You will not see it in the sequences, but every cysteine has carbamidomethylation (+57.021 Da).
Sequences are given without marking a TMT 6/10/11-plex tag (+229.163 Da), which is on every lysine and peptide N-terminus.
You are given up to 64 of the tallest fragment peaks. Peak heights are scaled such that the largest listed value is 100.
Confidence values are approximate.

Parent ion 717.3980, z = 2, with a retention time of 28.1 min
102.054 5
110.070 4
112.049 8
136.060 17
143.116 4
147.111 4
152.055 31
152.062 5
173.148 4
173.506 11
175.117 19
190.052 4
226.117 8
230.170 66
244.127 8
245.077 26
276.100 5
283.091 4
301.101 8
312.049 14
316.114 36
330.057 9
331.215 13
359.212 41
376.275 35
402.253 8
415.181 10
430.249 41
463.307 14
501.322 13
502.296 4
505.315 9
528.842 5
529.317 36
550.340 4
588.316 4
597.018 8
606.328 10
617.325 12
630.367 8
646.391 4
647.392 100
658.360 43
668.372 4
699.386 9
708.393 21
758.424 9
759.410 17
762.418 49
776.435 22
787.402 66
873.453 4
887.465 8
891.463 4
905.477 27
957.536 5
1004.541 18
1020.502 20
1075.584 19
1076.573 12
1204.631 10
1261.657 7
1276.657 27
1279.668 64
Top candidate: EAVEEPSSK (near certain)
Theoretical neutral mass: 1432.7815 Da; Error: -0.1 ppm; Share of listed intensity explained: 56%; Bond coverage: 8 of 8; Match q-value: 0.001; Protein match: Chromogranin-A (CHGA, P10645); Measured neutral mass: 1432.781 Da; Residues whose order the peaks leave open: none
Ions assigned: y1 376.275, y2 463.307, y3 550.340, y4 647.392, y5 776.435, y6 905.477, y7 1004.541, y8 1075.584, b1 359.212, b2 430.249, b3 529.317, b4 658.360, b5 787.402, y4-NH3 630.367, y5-H2O 758.424, y5-NH3 759.410, y6-H2O 887.465, a1 331.215, a2 402.253, a3 501.322, prec-H2O++ 708.393, E immonium 102.054, tag ion 230.170

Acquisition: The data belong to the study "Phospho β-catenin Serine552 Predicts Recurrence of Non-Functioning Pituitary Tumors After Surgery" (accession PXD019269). organism=Homo sapiens. The sample: material: pituitary tumour tissue; clinical group: non-functioning pituitary tumour; extract: TiO2 phosphopeptide enrichment; tmt channels: non-invasive/non-recurrent (126), invasive (127, 129), recurrent (130); fraction: bRPLC fraction 7. Proteolytic enzyme: trypsin. Data were collected with HCD fragmentation on LTQ Orbitrap.